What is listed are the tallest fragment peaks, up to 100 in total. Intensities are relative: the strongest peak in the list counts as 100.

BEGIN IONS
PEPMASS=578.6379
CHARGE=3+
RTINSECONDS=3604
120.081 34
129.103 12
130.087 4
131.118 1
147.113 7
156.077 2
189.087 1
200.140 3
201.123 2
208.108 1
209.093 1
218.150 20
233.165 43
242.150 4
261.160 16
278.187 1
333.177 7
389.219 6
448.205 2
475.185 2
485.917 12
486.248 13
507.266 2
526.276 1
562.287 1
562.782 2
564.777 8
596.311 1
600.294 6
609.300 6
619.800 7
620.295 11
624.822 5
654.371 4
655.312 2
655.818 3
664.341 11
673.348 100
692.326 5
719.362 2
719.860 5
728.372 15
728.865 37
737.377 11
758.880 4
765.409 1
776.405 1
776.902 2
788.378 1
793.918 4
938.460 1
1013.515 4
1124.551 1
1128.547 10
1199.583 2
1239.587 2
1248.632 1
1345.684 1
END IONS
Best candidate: FLQPGSQRKPFDDAK, very strong, 99%
Precursor mass error: +1.3 ppm
Intensity explained: 76%
Cleavages seen: 10 of 14
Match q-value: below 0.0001
Measured neutral mass: 1732.892 Da
Order not shown by the fragments: S6-K9, P10-F11
Assignments:
y1	147.113
y2	218.150
y3	333.177
y4	448.205
y6	692.326
y10++	596.311
y11	1248.632
y11++	624.822
y12	1345.684
y12++	673.348
y13++	737.377
y14++	793.918
b2	261.160
b3	389.219
b13++	758.880
y1-H2O	129.103
y1-NH3	130.087
y2-H2O	200.140
y2-NH3	201.123
y12-H2O++	664.341
y13-H2O++	728.372
y13-NH3++	728.865
a2	233.165
LQ internal	242.150
PFDD internal	475.185
PGSQR internal	526.276
PGSQRK internal	654.371
F immonium	120.081

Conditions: The sample was prepared from Mus musculus. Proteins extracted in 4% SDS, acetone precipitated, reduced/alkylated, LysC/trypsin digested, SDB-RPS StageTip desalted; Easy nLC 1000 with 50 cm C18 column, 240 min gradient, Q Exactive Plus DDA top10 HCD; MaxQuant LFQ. Sample details: material: primary hepatocytes; genotype: liver-specific Cluh knockout. Cleaved with trypsin. Fragmentation type: HCD.